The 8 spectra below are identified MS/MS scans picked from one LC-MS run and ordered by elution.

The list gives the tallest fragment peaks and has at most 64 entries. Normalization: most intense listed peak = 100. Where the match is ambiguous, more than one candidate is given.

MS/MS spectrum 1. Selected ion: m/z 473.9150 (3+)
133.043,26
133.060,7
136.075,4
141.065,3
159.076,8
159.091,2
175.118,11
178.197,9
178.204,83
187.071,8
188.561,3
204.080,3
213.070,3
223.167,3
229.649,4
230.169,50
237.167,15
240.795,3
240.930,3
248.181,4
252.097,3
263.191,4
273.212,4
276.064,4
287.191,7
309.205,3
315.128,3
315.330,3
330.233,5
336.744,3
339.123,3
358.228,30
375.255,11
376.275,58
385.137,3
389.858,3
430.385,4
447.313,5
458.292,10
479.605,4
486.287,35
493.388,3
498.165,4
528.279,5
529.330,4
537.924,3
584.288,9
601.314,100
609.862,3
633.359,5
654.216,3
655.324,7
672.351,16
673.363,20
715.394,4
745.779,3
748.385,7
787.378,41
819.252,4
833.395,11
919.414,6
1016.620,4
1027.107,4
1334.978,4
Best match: (+229.16)-GAQN(+0.98)ADC(+57.02)PK(+229.16)
P(correct): 99%
Annotated peaks: immonium C(cam) (133.04) | N(+0.98)A-CO internal (159.08) | N(+0.98)A internal (187.07) | whole tag (230.17) | y(2)++ (237.17) | DC(+57.02) internal (276.06) | b(1) (287.19) | AQN(+0.98) internal (315.13) | a(2) (330.23) | b(2) (358.23) | y(1) (376.28) | a(3) (458.29) | b(3) (486.29) | b(4)-NH3 (584.29) | b(4) (601.31) | y(3) (633.36) | b(5)-NH3 (655.32) | b(5) (672.35) | y(4) (748.39) | b(6) (787.38)

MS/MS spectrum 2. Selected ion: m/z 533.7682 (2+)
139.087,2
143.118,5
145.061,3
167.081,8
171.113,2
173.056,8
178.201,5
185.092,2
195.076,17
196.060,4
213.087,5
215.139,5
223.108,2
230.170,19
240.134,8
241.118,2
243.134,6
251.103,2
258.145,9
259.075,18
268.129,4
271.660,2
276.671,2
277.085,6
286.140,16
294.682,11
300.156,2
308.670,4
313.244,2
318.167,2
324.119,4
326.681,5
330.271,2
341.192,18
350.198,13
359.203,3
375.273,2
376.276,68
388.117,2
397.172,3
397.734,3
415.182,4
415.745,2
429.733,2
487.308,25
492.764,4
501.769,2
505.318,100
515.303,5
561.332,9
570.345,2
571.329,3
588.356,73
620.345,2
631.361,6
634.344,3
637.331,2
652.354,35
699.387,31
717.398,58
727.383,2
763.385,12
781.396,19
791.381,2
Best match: DGLEM(+15.99)EK(+229.16)
P(correct): 99%
Annotated peaks: GL-CO internal (143.12) | a(2) (145.06) | GL internal (171.11) | b(2) (173.06) | LE-CO internal (215.14) | whole tag (230.17) | LE internal (243.13) | a(3) (258.15) | EM(+15.99)-H2O internal (259.08) | b(3)-H2O (268.13) | EM(+15.99) internal (277.09) | b(3) (286.14) | GLE internal (300.16) | y(1) (376.28) | b(4)-H2O (397.17) | b(4) (415.18) | y(2)-H2O (487.31) | prec-CH4SO++ (501.77) | y(2) (505.32) | y(3)-CH4SO (588.36) | y(3)-H2O (634.34) | y(3) (652.35) | y(4)-CH4SO (717.40) | y(4)-H2O (763.39) | y(4) (781.40)

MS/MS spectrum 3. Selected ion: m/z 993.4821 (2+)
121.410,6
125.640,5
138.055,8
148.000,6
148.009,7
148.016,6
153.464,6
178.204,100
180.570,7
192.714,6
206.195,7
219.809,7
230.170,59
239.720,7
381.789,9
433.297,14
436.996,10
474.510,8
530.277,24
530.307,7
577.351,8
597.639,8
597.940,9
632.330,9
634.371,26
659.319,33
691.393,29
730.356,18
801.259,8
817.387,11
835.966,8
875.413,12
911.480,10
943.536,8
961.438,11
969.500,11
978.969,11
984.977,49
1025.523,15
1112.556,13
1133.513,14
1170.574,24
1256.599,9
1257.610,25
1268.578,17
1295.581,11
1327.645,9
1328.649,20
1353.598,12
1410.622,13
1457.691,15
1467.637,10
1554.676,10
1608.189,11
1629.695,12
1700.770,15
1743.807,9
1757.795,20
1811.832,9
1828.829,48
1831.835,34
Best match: (+229.16)-GGGEEASGSGGGYGGGSGK(+229.16)
P(correct): 99%
Annotated peaks: whole tag (230.17) | y(2) (433.30) | b(4) (530.28) | y(4) (577.35) | y(5) (634.37) | b(5) (659.32) | y(6) (691.39) | b(6) (730.36) | b(7) (817.39) | y(8) (911.48) | b(9) (961.44) | prec-NH3++ (984.98) | y(10) (1025.52) | y(11) (1112.56) | y(13) (1256.60) | b(13) (1295.58) | y(14) (1327.65)

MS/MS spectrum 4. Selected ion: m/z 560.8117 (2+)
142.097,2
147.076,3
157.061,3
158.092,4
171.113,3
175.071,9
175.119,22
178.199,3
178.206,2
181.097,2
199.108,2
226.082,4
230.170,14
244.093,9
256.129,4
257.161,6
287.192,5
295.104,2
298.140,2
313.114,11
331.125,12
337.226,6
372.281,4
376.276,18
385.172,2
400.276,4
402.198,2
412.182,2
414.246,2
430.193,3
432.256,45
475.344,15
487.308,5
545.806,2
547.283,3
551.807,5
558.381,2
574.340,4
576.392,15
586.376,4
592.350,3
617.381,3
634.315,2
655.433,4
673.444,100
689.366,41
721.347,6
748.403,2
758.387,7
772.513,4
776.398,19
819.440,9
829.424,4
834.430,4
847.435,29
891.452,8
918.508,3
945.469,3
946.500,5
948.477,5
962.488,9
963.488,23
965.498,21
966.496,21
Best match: (+229.16)-GLSSN(+0.98)SAVR
P(correct): 99%
Annotated peaks: y(1)-NH3 (158.09) | y(1) (175.12) | whole tag (230.17) | y(2)-NH3 (257.16) | b(1) (287.19) | a(2) (372.28) | b(2) (400.28) | y(4)-H2O (414.25) | y(4) (432.26) | b(3) (487.31) | y(5) (547.28) | prec-H2O++ (551.81) | b(4) (574.34) | y(6) (634.32) | b(5) (689.37) | y(7) (721.35) | a(6) (748.40) | b(6)-H2O (758.39) | b(6) (776.40) | a(7) (819.44) | b(7)-H2O (829.42) | y(8) (834.43) | b(7) (847.44) | a(8) (918.51) | b(8) (946.50)

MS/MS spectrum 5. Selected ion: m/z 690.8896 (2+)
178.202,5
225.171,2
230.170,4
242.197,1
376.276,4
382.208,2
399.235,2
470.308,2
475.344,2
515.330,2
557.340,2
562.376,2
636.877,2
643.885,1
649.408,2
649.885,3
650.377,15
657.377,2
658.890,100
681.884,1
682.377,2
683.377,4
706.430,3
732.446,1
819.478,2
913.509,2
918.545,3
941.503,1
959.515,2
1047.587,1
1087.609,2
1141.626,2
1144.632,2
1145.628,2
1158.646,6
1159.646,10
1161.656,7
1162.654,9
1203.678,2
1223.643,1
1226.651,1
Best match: RIEVSM(+15.99)SSVK(+229.16)
P(correct): 85%
Annotated peaks: whole tag (230.17) | a(2) (242.20) | y(1) (376.28) | b(3)-NH3 (382.21) | b(3) (399.24) | y(2) (475.34) | y(3) (562.38) | y(4) (649.41) | prec-CH4SO++ (658.89) | prec-H2O++ (681.88) | prec-NH3++ (682.38) | y(5)-CH4SO (732.45) | y(6)-CH4SO (819.48) | y(7)-CH4SO (918.55) | b(9)-CH4SO (941.50) | y(8)-CH4SO (1047.59)

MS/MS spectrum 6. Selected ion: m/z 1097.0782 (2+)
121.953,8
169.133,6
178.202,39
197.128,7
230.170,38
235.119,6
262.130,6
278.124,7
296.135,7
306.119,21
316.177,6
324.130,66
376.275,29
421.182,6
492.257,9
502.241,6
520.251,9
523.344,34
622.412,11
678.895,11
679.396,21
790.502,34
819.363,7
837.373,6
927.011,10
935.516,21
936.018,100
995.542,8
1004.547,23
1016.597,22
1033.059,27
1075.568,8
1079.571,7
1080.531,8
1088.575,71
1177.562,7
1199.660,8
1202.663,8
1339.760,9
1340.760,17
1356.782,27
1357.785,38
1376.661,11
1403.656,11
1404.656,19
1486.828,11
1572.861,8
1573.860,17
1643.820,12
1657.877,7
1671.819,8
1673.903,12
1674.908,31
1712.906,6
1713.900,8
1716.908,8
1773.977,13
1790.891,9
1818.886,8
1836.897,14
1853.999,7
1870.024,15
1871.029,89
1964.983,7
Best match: EGHPVTSEPSRPEPAVFK(+229.16)
P(correct): 99%
Annotated peaks: PV-CO internal (169.13) | PV internal (197.13) | whole tag (230.17) | HP internal (235.12) | a(3) (296.14) | b(3)-H2O (306.12) | b(3) (324.13) | y(1) (376.28) | b(4) (421.18) | a(5) (492.26) | b(5)-H2O (502.24) | b(5) (520.25) | y(2) (523.34) | y(3) (622.41) | y(10)++ (678.90) | y(5) (790.50) | b(8)-H2O (819.36) | b(8) (837.37) | y(15)-NH3++ (927.01) | y(15)++ (935.52) | y(7) (1016.60) | prec-NH3++ (1088.58) | b(11) (1177.56) | y(10)-NH3 (1339.76) | y(10) (1356.78) | y(10) M+1 (1357.79) | b(13) (1403.66) | y(12) (1572.86) | y(13) (1673.90) | y(15) (1870.02)

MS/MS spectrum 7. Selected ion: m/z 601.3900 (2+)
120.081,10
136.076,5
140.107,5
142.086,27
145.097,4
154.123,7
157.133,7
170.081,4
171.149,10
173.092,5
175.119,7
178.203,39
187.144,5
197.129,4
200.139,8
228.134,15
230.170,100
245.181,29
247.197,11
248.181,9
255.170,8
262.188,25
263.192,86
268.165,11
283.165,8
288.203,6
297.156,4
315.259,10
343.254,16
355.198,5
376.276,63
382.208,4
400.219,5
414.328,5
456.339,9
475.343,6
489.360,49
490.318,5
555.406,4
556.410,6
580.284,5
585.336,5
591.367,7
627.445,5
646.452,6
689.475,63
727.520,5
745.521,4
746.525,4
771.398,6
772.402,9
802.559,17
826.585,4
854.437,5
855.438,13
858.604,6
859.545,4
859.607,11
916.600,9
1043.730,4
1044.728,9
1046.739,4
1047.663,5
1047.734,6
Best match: ATLNLSLLK(+229.16)
P(correct): 99%
Annotated peaks: a(2) (145.10) | b(2) (173.09) | whole tag (230.17) | b(3)-H2O (268.17) | y(1) (376.28) | b(4)-H2O (382.21) | b(4) (400.22) | y(2) (489.36) | y(4) (689.48) | y(5) (802.56) | y(6) (916.60)

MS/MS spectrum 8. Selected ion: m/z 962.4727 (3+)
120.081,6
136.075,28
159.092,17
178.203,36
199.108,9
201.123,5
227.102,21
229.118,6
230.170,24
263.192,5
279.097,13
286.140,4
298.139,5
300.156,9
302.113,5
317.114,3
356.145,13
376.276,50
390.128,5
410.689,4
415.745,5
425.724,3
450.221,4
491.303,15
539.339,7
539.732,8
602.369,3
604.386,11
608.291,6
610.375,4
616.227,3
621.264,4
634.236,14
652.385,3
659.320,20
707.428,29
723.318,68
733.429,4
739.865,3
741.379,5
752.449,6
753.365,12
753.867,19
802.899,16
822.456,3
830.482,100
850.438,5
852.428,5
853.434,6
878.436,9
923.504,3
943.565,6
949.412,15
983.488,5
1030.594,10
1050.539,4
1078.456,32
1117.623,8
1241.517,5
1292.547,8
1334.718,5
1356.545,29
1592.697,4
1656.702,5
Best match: (+229.16)-GM(+31.99)SADPEEYDLADLSSLPEIDK(+229.16)
P(correct): 90%
Annotated peaks: immonium Y (136.08) | PE-CO internal (199.11) | LS internal (201.12) | PE internal (227.10) | DL internal (229.12) | whole tag (230.17) | YD internal (279.10) | DLA internal (300.16) | PEE internal (356.15) | y(1) (376.28) | y(5)++ (415.75) | b(2) (450.22) | y(2) (491.30) | y(3) (604.39) | b(4) (608.29) | PEEYD internal (634.24) | b(5) (723.32) | y(4) (733.43) | y(5) (830.48) | y(6) (943.57) | b(7) (949.41) | y(7) (1030.59) | b(8) (1078.46) | y(8) (1117.62) | b(9) (1241.52) | b(10) (1356.55)

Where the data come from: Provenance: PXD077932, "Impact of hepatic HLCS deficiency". The sample material stems from Mus musculus. Sample conditions: run type: fraction series; material: liver; genotype: Hlcs floxed; time: 24 h fasted; tmt mix: eGFP-injected control and iCre-injected Hlcs liver knockout; fraction: 23. Cleavage enzyme: trypsin. Spectra were acquired by HCD fragmentation; the instrument was Orbitrap Fusion Lumos.